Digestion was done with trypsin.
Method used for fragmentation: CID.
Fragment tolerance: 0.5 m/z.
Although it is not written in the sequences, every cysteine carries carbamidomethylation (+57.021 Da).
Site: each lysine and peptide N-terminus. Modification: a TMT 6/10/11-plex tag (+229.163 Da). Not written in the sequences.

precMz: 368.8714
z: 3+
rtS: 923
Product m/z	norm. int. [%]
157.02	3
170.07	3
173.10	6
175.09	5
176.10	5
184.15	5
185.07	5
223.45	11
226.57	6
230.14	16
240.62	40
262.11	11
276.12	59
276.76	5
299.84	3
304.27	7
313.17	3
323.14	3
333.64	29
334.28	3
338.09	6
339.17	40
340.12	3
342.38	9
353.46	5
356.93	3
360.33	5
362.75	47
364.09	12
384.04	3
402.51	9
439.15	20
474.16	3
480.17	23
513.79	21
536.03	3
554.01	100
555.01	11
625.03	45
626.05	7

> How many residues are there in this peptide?
Its length is 7 residues.

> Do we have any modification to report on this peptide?
No reportable modification.

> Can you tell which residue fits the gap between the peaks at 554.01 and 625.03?
Here the gap is 71.02, a match for alanine (A) with its residue mass of 71.04.

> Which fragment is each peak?
y1 +R 175.09; y2 +Y 338.09; y3 +T 439.15; y4 +D 554.01; y5 +A 625.03; y5++ 313.17; b2 +HI 480.17; b2++ 240.62; b3++ +A 276.12; b4++ +D 333.64; y1-H2O 157.02; a1 339.17; precursor-H2O+++ 362.75; y4 iso1 555.01; y5 iso1 626.05

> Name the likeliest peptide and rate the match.
1) HIADTYR | 0.99